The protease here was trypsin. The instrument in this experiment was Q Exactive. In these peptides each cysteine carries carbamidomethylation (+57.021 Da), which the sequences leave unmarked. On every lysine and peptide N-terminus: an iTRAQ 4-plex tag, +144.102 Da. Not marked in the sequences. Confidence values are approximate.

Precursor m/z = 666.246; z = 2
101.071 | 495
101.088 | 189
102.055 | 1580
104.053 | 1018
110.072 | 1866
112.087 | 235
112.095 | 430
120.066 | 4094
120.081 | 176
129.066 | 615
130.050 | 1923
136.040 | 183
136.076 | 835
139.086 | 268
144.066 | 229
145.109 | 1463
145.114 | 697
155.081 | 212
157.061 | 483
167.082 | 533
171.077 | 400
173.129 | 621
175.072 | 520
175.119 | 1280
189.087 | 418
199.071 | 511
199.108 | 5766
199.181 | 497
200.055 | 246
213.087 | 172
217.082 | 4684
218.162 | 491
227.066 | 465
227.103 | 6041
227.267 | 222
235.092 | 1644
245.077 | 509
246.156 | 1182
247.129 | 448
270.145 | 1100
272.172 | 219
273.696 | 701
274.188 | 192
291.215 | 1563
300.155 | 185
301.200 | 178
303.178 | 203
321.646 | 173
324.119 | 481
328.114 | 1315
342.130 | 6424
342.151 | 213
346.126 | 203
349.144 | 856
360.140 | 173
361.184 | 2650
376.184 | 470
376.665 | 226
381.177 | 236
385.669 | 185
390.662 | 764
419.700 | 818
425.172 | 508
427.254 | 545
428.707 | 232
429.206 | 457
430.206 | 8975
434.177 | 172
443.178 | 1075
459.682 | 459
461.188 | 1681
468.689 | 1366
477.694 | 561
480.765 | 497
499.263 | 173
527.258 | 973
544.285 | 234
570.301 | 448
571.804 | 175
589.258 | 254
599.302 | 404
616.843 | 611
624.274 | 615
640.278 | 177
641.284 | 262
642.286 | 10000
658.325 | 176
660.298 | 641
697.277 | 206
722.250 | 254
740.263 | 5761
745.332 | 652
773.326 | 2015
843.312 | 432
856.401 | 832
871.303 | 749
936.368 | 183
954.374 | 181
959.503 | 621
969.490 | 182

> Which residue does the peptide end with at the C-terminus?
Threonine (T).

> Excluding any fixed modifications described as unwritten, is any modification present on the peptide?
Yes. Reportable: phosphorylation on S3.

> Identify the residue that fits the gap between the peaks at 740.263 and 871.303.
The distance between the peaks is 131.040, which fits the residue mass of methionine (M), 131.040.

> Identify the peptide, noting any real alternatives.
TDS(+79.97)PDMPEDT
How sure: 99%

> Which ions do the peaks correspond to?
{"y1": 120.066, "y2": 235.092, "y4": 461.188, "b1": 246.156, "b2": 361.184, "b5": 740.263, "b6": 871.303, "y1-H2O": 102.055, "y2-H2O": 217.082, "y3-H2O": 346.126, "y4-H2O": 443.178, "b3-H3PO4": 430.206, "b4-H3PO4": 527.258, "b5-H3PO4": 642.286, "b5-H2O": 722.250, "b6-H3PO4": 773.326, "a1": 218.162, "a6": 843.312, "int(PE-CO)": 199.108, "int(PD)": 213.087, "int(ED-H2O)": 227.066, "int(PE)": 227.103, "int(ED)": 245.077, "int(PED-H2O)": 324.119, "int(PED)": 342.130, "imm(M)": 104.053, "whole tag": 145.109}

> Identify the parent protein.
DET1- and DDB1-associated protein 1 (Dda1, Q9D9Z5), residues 93 to 102.

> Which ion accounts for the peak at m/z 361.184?
You are looking at b2 at m/z 361.184, which corresponds to the first 2 residues (TD), charge 1+.

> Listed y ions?
y1, y2 and y4.